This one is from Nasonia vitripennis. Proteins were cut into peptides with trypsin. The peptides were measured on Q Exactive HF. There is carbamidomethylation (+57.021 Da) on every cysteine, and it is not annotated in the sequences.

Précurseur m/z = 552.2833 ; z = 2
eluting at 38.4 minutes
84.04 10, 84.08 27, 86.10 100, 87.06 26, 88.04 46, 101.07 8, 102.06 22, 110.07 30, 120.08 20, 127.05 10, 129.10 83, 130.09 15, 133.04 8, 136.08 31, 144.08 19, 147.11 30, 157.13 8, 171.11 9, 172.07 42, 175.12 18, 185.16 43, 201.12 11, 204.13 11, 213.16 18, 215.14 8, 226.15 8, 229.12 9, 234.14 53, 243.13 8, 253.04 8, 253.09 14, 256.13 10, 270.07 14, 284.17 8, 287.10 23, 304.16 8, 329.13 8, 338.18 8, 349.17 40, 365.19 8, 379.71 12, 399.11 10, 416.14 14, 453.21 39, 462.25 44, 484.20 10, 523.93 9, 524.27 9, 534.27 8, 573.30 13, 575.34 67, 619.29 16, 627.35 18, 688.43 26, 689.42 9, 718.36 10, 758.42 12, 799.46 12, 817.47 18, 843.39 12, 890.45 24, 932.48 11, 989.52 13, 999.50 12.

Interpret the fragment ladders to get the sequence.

The 2+ precursor at m/z 552.2833 corresponds to a neutral mass of 1102.552 Da.

y fragments, read from the C-terminus, starting with one water and one proton (19.018):
y1 147.11: +128.09 = K
y2 234.14: +87.03 = S
y3 349.17: +115.03 = D
y4 462.25: +113.08 = L/I
y5 575.34: +113.09 = L/I
y6 688.43: +113.09 = L/I
y7 817.47: +129.04 = E
y9 989.52: +172.05 = a gap that fits D + G (order open)
How far from the last y ion to MH+? 114.04 = N

Beginning at a proton (1.007), read the b ions from the N-terminus:
b2 172.07: +171.06 = a gap that fits G + N (order open)
b3 287.10: +115.03 = D
b4 416.14: +129.04 = E

Between the cleavages of b 172.07 and y 989.52, by the precursor mass: 57.02 = G

Record: peptide NGDEIIIDSK, matched; mass 1102.551 Da, calculated. The ladders do not distinguish L from I.

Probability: 99%
Fragment annotation:
84.04,immonium E-H2O
84.08,immonium K-NH3
86.10,immonium L/I
87.06,a1
88.04,immonium D
102.06,immonium E
129.10,y1-H2O
130.09,y1-NH3
144.08,a2
147.11,y1
172.07,b2
201.12,ID-CO internal
215.14,EI-CO internal
229.12,ID internal
234.14,y2
243.13,EI internal
270.07,b3-NH3
287.10,b3
349.17,y3
399.11,b4-NH3
416.14,b4
462.25,y4
575.34,y5
688.43,y6
817.47,y7
989.52,y9